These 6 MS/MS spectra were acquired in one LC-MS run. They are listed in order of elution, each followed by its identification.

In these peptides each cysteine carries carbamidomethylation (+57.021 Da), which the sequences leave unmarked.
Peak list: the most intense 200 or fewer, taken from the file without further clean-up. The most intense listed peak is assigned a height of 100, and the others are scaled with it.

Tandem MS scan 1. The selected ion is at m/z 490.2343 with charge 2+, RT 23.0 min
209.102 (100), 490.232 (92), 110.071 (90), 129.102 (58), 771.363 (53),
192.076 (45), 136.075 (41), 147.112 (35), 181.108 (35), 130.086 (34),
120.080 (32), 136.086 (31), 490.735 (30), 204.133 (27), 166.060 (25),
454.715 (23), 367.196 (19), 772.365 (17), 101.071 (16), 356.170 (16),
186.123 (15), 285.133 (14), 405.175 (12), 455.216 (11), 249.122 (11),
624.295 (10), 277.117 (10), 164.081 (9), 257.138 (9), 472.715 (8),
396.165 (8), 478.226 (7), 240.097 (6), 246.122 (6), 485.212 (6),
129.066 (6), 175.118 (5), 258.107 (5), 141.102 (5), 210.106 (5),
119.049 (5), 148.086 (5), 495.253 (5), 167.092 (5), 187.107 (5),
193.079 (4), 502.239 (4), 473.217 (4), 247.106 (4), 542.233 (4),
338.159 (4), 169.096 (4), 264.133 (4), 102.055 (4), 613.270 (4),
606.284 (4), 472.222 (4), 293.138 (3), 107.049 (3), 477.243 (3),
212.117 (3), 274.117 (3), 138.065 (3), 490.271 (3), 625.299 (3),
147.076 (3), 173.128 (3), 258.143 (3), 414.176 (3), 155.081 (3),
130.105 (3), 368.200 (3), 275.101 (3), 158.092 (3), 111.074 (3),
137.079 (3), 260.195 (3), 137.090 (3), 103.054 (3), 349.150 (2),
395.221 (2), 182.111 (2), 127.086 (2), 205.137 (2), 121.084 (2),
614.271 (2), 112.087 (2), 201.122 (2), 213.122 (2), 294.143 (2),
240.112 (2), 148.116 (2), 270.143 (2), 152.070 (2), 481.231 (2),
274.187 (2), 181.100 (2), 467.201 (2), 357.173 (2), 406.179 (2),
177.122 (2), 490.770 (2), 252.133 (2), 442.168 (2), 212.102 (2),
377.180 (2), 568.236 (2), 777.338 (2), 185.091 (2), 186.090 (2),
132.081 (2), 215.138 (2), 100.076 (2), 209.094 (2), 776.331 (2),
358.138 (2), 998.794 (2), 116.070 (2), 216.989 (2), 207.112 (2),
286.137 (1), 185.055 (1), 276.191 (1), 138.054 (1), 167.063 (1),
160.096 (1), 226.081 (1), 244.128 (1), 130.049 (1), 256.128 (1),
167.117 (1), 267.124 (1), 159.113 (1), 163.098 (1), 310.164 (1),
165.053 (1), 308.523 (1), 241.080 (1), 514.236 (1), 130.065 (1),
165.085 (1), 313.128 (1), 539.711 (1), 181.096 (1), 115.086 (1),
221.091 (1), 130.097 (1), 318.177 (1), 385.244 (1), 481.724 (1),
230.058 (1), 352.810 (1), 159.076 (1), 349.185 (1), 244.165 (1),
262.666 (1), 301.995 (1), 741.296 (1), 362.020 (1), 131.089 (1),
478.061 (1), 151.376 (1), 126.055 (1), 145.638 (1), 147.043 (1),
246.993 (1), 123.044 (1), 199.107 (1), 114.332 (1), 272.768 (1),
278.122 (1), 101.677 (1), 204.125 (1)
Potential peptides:
1. AHFEQYGK [firm]
Interpreted peaks:
101.071 imm(Q)
102.055 imm(E)
110.071 imm(H)
111.074 imm(H) M+1
120.080 imm(F)
121.084 imm(F) M+1
129.102 y1-H2O+
130.086 y1-NH3+
131.089 y1-NH3+ M+1
136.075 imm(Y)
137.079 imm(Y) M+1
147.112 y1+
148.116 y1+ M+1
181.108 a2+
182.111 a2+ M+1
186.123 y2-H2O+
187.107 y2-NH3+
204.133 y2+
205.137 y2+ M+1
209.102 b2+
210.106 b2+ M+1
221.091 int. YG
240.097 int. EQ-H2O
249.122 int. FE-CO
257.138 int. HF-CO
258.107 int. EQ
258.143 int. HF-CO M+1
277.117 int. FE
278.122 int. FE M+1
285.133 int. HF
286.137 int. HF M+1
338.159 b3-H2O+
349.150 int. QYG
349.185 y3-H2O+
356.170 b3+
357.173 b3+ M+1
367.196 y3+
368.200 y3+ M+1
377.180 y6-H2O++
396.165 int. HFE-H2O
405.175 int. FEQ
406.179 int. FEQ M+1
414.176 int. HFE
454.715 y7++
455.216 y7++ M+1
467.201 b4-H2O+
477.243 y4-H2O+
478.226 y4-NH3+
481.231 parent-H2O++
481.724 parent-NH3++
485.212 b4+
490.232 parent++
490.735 parent++ M+1
495.253 y4+
542.233 int. HFEQ
568.236 int. FEQY
606.284 y5-H2O+
613.270 b5+
614.271 b5+ M+1
624.295 y5+
625.299 y5+ M+1
771.363 y6+
772.365 y6+ M+1
776.331 b6+

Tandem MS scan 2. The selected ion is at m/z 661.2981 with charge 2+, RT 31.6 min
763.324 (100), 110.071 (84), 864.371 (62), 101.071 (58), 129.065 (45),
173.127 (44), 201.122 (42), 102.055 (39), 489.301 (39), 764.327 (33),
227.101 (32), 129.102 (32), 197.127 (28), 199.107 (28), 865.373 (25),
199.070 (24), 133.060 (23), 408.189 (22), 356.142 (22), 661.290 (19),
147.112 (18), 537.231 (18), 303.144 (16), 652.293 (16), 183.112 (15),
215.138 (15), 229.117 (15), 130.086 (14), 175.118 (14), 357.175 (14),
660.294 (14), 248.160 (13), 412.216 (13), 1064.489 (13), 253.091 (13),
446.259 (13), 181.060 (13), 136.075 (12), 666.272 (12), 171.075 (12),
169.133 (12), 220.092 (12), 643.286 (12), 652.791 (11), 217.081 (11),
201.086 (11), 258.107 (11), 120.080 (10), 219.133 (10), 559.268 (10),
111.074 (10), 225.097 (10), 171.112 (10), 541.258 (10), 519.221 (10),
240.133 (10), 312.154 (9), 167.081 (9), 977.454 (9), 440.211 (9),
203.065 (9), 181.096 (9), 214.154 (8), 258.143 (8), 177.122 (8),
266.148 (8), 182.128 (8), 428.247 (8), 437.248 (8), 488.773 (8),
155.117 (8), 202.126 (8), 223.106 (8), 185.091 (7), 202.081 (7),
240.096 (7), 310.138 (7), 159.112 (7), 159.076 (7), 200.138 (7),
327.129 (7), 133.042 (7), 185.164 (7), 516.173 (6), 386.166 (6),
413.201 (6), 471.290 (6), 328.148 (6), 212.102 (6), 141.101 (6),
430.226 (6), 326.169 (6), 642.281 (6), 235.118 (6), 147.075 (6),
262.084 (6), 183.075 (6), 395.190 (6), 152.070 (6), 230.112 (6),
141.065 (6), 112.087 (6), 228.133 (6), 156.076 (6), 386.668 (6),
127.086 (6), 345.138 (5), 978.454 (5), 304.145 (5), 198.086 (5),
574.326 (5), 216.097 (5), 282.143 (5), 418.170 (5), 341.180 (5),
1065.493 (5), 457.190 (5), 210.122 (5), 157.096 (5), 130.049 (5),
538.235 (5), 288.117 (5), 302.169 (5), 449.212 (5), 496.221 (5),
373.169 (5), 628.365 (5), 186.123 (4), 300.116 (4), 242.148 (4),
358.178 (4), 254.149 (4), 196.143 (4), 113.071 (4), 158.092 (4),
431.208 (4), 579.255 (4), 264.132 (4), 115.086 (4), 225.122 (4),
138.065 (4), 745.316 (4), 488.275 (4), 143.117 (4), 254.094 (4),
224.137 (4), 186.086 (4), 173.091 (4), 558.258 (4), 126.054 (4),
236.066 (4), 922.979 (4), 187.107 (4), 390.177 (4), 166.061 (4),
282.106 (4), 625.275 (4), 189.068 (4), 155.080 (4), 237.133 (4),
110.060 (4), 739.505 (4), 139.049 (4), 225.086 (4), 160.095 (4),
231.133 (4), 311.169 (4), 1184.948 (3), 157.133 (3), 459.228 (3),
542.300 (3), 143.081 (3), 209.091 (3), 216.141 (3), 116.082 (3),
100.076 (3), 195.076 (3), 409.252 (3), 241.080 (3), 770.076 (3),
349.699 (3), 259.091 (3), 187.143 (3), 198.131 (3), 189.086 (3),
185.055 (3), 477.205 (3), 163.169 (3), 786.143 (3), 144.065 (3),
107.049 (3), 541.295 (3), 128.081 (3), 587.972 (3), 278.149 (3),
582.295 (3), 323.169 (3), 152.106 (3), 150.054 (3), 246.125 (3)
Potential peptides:
1. GAESLTPEECTK [firm]
Interpreted peaks:
101.071 a2+
102.055 imm(E)
129.065 b2+
129.102 y1-H2O+
130.086 y1-NH3+
133.042 imm(C(cam))
147.112 y1+
230.112 a3+
231.133 y2-NH3+
240.096 b3-H2O+
248.160 y2+
258.107 b3+
288.117 int. AES
302.169 int. SLT
310.138 int. TPE-H2O
327.129 b4-H2O+
328.148 int. TPE
345.138 b4+
356.142 int. PEE
390.177 y3-H2O+
408.189 y3+
431.208 int. ESLT
440.211 b5-H2O+
457.190 int. TPEE
516.173 int. PEEC
519.221 y4-H2O+
537.231 y4+
538.235 y4+ M+1
541.258 b6-H2O+
559.268 b6+
652.293 parent-H2O++
652.791 parent-H2O++ M+1
666.272 y5+
745.316 y6-H2O+
763.324 y6+
764.327 y6+ M+1
864.371 y7+
865.373 y7+ M+1
977.454 y8+
978.454 y8+ M+1
1064.489 y9+
1065.493 y9+ M+1

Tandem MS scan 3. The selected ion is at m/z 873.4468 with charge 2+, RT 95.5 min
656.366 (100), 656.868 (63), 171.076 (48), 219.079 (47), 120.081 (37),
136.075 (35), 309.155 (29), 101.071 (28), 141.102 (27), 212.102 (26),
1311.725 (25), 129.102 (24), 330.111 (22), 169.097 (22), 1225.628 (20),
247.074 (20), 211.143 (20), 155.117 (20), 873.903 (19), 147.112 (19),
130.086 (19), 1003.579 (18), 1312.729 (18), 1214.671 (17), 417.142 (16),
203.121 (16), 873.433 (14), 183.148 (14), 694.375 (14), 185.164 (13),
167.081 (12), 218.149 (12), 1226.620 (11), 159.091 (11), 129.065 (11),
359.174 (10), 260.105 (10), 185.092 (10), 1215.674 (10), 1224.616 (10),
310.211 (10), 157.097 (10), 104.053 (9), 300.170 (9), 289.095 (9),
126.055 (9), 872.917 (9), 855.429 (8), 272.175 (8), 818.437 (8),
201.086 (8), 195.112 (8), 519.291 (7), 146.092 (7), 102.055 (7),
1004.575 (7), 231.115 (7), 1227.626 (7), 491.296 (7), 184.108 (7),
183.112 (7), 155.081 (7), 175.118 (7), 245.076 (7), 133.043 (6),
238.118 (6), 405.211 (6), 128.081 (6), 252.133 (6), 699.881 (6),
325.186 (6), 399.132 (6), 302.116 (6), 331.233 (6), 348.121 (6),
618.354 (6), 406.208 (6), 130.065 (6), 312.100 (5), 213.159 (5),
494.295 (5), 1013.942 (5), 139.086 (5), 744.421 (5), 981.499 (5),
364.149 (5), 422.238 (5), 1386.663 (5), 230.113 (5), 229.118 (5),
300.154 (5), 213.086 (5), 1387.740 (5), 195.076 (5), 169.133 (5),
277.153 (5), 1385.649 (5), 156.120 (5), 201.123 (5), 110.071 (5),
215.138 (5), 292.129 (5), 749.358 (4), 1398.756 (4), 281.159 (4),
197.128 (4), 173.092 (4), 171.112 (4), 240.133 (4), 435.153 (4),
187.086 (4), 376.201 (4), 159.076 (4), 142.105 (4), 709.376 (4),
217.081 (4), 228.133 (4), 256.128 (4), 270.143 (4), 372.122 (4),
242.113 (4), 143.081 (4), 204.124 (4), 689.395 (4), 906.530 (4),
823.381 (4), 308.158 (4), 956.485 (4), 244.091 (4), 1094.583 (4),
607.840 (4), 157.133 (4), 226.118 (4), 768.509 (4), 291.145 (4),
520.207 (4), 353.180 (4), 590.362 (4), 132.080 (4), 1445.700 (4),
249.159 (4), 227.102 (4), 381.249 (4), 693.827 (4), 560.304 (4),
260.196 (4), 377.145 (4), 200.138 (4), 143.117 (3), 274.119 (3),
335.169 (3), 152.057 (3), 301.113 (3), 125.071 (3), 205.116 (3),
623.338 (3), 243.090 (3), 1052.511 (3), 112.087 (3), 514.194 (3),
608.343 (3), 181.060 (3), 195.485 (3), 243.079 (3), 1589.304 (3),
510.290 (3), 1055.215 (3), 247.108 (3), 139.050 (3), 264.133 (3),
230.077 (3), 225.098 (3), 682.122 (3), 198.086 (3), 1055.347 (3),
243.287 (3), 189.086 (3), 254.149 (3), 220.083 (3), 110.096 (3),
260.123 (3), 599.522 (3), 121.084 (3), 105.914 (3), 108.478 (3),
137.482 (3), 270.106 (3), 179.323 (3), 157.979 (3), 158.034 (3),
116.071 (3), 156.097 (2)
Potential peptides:
1. DMTSPPNPLVAEYLAK [firm]
Interpreted peaks:
102.055 imm(E)
104.053 imm(M)
129.102 y1-H2O+
130.086 y1-NH3+
136.075 imm(Y)
147.112 y1+
200.138 y2-H2O+
201.123 y2-NH3+
218.149 y2+
219.079 a2+
220.083 a2+ M+1
247.074 b2+
300.154 int. VAE
309.155 int. PPN
310.211 int. PLV
325.186 int. NPL
330.111 b3-H2O+
331.233 y3+
348.121 b3+
364.149 int. AEY
381.249 int. PLVA
406.208 int. PPNP
417.142 b4-H2O+
422.238 int. PNPL
435.153 b4+
494.295 y4+
510.290 int. PLVAE
514.194 b5-H2O+
519.291 int. PPNPL
607.840 y11++
608.343 y11++ M+1
618.354 int. PPNPLV
623.338 y5+
656.366 y12++
656.868 y12++ M+1
694.375 y6+
699.881 y13++
873.433 parent++
906.530 y8+
1003.579 y9+
1004.575 y9+ M+1
1052.511 b10+
1214.671 y11+
1215.674 y11+ M+1
1311.725 y12+
1312.729 y12+ M+1
1398.756 y13+

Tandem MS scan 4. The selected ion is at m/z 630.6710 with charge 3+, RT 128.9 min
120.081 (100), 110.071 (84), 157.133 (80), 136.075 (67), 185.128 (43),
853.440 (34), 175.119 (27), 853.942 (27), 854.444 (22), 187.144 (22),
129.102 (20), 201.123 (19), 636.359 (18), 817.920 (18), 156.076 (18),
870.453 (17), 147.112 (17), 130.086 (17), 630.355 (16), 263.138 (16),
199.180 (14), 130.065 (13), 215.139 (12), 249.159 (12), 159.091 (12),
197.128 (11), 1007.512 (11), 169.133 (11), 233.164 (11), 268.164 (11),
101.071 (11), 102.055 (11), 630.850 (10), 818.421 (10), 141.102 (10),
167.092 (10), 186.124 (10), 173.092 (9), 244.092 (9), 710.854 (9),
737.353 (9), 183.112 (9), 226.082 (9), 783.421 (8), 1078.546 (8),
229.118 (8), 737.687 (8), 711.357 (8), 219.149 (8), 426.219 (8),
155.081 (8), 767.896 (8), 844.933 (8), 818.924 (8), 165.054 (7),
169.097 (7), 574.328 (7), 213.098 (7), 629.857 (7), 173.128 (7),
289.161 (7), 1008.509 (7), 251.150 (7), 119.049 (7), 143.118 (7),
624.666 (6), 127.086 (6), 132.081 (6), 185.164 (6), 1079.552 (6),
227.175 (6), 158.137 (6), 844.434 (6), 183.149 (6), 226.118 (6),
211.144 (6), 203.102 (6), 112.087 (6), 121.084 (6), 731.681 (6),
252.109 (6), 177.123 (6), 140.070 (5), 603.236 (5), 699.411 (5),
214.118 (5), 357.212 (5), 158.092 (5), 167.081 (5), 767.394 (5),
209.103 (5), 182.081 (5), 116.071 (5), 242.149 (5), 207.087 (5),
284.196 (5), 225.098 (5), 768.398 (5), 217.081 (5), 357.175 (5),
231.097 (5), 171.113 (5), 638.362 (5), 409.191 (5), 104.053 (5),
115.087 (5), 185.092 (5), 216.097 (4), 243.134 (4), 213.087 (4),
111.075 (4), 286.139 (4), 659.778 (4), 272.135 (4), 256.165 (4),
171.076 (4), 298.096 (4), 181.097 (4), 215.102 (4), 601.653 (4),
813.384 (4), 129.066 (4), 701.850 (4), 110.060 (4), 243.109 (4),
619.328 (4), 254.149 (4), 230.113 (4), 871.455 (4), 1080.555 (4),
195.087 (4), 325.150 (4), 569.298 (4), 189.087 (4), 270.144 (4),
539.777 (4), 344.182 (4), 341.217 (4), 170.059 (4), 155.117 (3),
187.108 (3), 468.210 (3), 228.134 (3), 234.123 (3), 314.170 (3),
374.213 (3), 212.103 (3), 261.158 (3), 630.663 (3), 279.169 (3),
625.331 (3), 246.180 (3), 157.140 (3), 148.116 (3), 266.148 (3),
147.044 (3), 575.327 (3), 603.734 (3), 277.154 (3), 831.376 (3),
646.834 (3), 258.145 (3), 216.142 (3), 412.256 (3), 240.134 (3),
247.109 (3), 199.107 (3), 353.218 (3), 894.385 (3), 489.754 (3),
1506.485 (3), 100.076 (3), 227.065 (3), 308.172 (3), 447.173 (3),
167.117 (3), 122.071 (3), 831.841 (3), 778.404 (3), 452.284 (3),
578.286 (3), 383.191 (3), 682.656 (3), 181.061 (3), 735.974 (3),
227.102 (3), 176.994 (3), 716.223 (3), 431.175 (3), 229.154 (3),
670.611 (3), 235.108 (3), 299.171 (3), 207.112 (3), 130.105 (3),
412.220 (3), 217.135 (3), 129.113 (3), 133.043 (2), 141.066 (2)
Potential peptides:
1. ALATLENVAHSFPIHNR [firm]
Interpreted peaks:
102.055 imm(E)
110.071 imm(H)
111.075 imm(H) M+1
112.087 imm(R-NH3)
120.081 imm(F)
121.084 imm(F) M+1
129.113 imm(R)
143.118 int. VA-CO
155.081 int. AT-H2O
157.133 a2+
158.092 y1-NH3+
158.137 a2+ M+1
167.117 b2-H2O+
171.113 int. VA
173.092 int. AT
175.119 y1+
183.149 int. PI-CO
185.128 b2+
186.124 int. NV-CO
187.144 int. TL-CO
197.128 int. TL-H2O
207.087 int. HS-H2O
207.112 int. SF-CO
209.103 int. AH
211.144 int. PI
214.118 int. NV
215.139 int. TL
216.097 int. EN-CO
216.142 int. TL M+1
225.098 int. HS
226.082 int. EN-H2O
235.108 int. SF
243.134 int. LE
244.092 int. EN
251.150 int. IH
252.109 int. HN
256.165 b3+
272.135 y2-NH3+
289.161 y2+
308.172 int. VAH
344.182 int. TLE
357.175 int. LEN
357.212 b4+
409.191 y3-NH3+
426.219 y3+
452.284 b5-H2O+
539.777 y9++
569.298 y15+++
619.328 y5-NH3+
624.666 parent-H2O+++
636.359 y5+
701.850 y12-H2O++
710.854 y12++
711.357 y12++ M+1
767.394 y13++
767.896 y13++ M+1
768.398 y13++ M+2
783.421 y6+
817.920 y14++
818.421 y14++ M+1
818.924 y14++ M+2
844.434 y15-H2O++
844.933 y15-NH3++
853.440 y15++
853.942 y15++ M+1
854.444 y15++ M+2
870.453 y7+
871.455 y7+ M+1
1007.512 y8+
1008.509 y8+ M+1
1078.546 y9+
1079.552 y9+ M+1
1080.555 y9+ M+2

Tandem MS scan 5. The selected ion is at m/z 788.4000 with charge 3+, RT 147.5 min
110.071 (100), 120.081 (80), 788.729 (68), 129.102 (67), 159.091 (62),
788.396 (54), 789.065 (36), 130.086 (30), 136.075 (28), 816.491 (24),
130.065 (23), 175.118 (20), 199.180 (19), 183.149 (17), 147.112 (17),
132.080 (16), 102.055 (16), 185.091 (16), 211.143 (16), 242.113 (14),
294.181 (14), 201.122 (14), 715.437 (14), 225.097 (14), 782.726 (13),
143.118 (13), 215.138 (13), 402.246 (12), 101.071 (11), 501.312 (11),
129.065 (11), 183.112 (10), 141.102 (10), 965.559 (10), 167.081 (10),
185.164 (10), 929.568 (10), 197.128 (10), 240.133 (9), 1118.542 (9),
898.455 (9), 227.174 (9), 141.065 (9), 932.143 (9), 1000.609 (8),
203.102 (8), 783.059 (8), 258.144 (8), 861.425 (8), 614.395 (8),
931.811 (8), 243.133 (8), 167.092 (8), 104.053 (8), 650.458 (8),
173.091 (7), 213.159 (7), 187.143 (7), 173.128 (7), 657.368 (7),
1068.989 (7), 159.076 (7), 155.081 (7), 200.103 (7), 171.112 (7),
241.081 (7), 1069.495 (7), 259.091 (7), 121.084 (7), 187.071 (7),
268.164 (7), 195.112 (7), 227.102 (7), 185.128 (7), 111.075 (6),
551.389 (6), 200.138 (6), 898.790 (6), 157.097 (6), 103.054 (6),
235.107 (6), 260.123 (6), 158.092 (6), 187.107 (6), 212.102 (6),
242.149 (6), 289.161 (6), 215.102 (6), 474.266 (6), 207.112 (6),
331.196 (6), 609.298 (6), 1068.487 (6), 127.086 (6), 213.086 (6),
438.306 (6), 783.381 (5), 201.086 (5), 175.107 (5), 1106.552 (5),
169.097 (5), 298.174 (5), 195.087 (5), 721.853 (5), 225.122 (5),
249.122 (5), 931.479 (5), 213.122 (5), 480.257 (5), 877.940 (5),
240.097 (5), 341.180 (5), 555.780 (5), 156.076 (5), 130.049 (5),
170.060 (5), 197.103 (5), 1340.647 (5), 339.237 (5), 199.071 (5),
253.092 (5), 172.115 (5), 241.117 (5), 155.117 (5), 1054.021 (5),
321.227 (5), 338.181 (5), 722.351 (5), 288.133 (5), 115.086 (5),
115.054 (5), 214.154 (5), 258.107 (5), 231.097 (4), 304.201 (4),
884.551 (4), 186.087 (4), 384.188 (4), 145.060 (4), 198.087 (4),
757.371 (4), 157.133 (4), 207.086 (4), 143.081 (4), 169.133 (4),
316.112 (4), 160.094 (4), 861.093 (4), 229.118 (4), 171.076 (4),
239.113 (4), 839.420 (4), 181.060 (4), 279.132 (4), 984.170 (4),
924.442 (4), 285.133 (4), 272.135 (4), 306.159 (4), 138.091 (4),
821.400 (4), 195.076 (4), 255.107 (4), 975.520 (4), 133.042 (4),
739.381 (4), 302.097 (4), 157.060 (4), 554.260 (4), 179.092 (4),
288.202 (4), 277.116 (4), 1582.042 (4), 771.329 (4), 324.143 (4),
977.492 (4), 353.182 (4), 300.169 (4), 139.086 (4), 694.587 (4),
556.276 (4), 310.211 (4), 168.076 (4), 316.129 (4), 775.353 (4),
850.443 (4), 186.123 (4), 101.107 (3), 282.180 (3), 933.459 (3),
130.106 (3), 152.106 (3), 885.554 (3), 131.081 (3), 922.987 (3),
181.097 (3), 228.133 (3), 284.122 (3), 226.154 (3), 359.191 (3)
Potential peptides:
1. KEEIWLSHSFNAAQIEWFK [good]
Interpreted peaks:
101.071 imm(Q)
101.107 a1+
102.055 imm(E)
110.071 imm(H)
111.075 imm(H) M+1
120.081 imm(F)
121.084 imm(F) M+1
129.102 y1-H2O+
130.086 y1-NH3+
147.112 y1+
159.091 imm(W)
160.094 imm(W) M+1
185.091 b3-H2O++
240.133 b2-H2O+
241.117 b2-NH3+
258.144 b2+
294.181 y2+
338.181 int. LSH
353.182 y5-NH3++
359.191 a3+
480.257 y3+
555.780 b9++
609.298 y4+
721.853 b12++
722.351 b12++ M+1
757.371 b13++
782.726 parent-NH3+++
783.059 parent-NH3+++ M+1
788.396 parent+++
788.729 parent+++ M+1
789.065 parent+++ M+2
821.400 b14++
839.420 y14++
850.443 y6+
877.940 b15++
933.459 b16-H2O++
1106.552 y9+
1340.647 y11+
Further peaks fit a co-eluting peptide: KPIVIVAEDVDGEALTTLVLNR [z=3] - y1+ 175.118, b2+ 226.154, y2+ 289.161, b3+ 339.237, y3+ 402.246, b4+ 438.306, y4+ 501.312, b5+ 551.389, y5+ 614.395, b6+ 650.458, y6+ 715.437, y7+ 816.491, y8+ 929.568, b9+ 965.559, y9+ 1000.609

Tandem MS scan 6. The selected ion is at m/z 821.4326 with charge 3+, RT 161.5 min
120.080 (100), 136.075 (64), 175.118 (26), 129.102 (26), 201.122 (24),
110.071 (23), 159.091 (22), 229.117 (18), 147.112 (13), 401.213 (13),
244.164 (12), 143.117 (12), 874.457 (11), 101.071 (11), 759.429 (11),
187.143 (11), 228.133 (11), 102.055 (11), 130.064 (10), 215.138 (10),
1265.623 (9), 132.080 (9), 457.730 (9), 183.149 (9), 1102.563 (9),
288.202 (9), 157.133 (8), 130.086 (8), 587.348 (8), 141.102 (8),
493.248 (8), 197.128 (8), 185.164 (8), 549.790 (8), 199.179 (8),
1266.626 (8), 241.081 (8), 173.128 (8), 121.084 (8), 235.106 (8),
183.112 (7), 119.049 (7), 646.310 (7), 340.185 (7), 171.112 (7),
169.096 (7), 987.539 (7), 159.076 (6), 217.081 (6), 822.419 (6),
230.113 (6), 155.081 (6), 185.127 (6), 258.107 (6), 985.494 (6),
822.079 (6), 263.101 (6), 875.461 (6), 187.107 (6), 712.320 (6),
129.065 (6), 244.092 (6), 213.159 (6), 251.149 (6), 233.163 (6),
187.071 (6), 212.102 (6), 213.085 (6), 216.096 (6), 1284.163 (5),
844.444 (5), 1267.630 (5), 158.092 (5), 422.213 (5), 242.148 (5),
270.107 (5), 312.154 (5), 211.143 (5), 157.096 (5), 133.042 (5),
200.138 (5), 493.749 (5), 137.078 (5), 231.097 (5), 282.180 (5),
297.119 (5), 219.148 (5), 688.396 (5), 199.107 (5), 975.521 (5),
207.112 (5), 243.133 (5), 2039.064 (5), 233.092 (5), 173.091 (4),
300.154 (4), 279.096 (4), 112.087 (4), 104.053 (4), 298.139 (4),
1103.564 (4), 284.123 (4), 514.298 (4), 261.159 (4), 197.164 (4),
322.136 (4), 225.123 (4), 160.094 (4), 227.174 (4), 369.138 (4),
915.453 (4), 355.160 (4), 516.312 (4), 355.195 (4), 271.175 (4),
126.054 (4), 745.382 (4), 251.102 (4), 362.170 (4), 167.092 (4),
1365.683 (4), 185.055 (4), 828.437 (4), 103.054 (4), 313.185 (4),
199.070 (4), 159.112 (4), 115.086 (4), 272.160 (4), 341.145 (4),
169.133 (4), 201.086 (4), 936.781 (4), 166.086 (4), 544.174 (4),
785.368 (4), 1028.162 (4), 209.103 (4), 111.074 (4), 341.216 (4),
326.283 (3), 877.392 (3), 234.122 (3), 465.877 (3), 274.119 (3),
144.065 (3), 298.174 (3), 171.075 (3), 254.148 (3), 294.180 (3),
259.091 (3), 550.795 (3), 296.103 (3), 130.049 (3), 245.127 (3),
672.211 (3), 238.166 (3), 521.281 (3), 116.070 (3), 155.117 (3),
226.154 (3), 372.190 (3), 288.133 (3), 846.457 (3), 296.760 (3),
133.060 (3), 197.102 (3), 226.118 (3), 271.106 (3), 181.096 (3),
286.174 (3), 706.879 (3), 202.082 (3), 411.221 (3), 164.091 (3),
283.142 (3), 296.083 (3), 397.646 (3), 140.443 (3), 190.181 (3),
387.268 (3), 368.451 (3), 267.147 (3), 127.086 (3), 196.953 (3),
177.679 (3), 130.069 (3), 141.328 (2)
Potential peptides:
1. QNAVTDTLAALVYDIDATAEVLR [good]
Interpreted peaks:
101.071 a1+
102.055 imm(E)
112.087 imm(R-NH3)
136.075 imm(Y)
137.078 imm(Y) M+1
158.092 y1-NH3+
175.118 y1+
254.148 int. AVT-H2O
271.175 y2-NH3+
272.160 int. AVT
286.174 int. TLA
288.202 y2+
294.180 y5++
297.119 b3-NH3+
300.154 int. IDA
387.268 y3+
516.312 y4+
587.348 y5+
688.396 y6+
712.320 b7-H2O+
759.429 y7+
874.457 y8+
875.461 y8+ M+1
985.494 b10+
987.539 y9+
1102.563 y10+
1103.564 y10+ M+1
1265.623 y11+
1266.626 y11+ M+1
1267.630 y11+ M+2

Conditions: The analysed material came from Brugia malayi. The study maps N-linked glycosylation sites across the proteome of the filarial parasite Brugia malayi at three host stages: adult female worms, adult male worms and microfilariae. Tryptic peptides were deglycosylated with PNGase F in 18O water, either without enrichment (total) or after Fbs1-GYR enrichment of N-glycopeptides. Each stage sample was a pooled lysate analysed in technical triplicate. Recorded for this sample: material: microfilariae; time: microfilariae; treatment: PNGase F deglycosylation in 18O water; extract: total tryptic peptides (no enrichment). The enzyme used for digestion was trypsin. MS instrument: Q Exactive | fragmentation: HCD.